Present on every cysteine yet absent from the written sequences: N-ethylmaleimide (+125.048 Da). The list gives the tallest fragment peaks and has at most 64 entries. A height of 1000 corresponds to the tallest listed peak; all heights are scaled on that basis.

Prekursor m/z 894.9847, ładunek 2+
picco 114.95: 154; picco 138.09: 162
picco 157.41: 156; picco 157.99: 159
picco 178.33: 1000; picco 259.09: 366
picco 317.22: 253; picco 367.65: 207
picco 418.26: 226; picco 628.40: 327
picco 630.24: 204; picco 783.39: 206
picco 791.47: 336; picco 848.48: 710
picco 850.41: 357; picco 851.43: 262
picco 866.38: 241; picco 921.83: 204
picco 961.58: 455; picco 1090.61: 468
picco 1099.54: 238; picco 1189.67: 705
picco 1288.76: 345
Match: EEIEVVELGYPITAVK (high, 99%)
Modified residues: none
Precursor mass error: -0.5 ppm
Intensity explained: 54%
Backbone bonds with an ion: 10 of 15
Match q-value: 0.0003
Order taken from the database: I3-E4, P11-I12, A14-K16
Peak identities:
  259.09 b2
  317.22 y3
  418.26 y4
  628.40 y6
  791.47 y7
  848.48 y8
  961.58 y9
  1090.61 y10
  1189.67 y11
  1288.76 y12

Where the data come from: Organisms in this study: Yarrowia lipolytica and Rhodotorula toruloides. Sample conditions: strain: IFO0880; material: cells; method: label-free data-dependent acquisition, Orbitrap Fusion Lumos. Proteolysis was carried out with trypsin. Fragmentation by HCD.